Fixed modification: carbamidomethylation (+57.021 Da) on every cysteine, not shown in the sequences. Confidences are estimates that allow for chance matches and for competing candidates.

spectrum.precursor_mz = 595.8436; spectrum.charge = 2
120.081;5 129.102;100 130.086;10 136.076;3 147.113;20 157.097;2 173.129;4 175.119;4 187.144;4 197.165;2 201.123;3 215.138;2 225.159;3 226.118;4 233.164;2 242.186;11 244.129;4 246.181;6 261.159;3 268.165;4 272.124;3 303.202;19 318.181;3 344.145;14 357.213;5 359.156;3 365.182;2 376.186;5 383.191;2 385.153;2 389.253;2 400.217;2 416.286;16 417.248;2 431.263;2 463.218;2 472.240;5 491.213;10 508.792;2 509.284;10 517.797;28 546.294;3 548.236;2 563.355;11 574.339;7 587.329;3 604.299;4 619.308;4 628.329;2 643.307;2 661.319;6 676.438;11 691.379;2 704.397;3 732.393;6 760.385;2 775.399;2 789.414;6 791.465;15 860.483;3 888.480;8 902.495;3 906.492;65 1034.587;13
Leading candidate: (carb)-LKDDLFLGVK
P(correct): 0.99
Mass error: +1.7 ppm | Share of listed intensity explained: 80% | Bond coverage: 9 of 9 | From protein: Histone-lysine N-methyltransferase SMYD1 (SMYD1, Q8NB12)
Peak assignments: 147.113 y1; 246.181 y2; 303.202 y3; 416.286 y4; 563.355 y5; 676.438 y6; 791.465 y7; 906.492 y8; 1034.587 y9; 517.797 y9++; 157.097 b1; 400.217 b3; 628.329 b5; 775.399 b6; 888.480 b7; 130.086 y1-NH3; 508.792 y9-H2O++; 509.284 y9-NH3++; 268.165 b2-NH3; 383.191 b3-NH3; 129.102 a1; 860.483 a7; 587.329 prec-NH3++; 233.164 internal-LF-CO; 244.129 internal-KD; 261.159 internal-LF; 318.181 internal-FLG; 344.145 internal-DDL; 359.156 internal-KDD; 376.186 internal-DLF; 417.248 internal-FLGV; 431.263 internal-LFLG; 472.240 internal-KDDL; 491.213 internal-DDLF; 120.081 imm. F

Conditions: Origin (species): Homo sapiens. Recorded for this sample: clinical group: histologically normal; time: fetal; material: heart; extract: basic reversed-phase peptide fractionation; method: basic reversed-phase fractionation, LTQ Orbitrap Elite; fraction: 10. Digestion of the proteins employed trypsin. Fragmentation: HCD.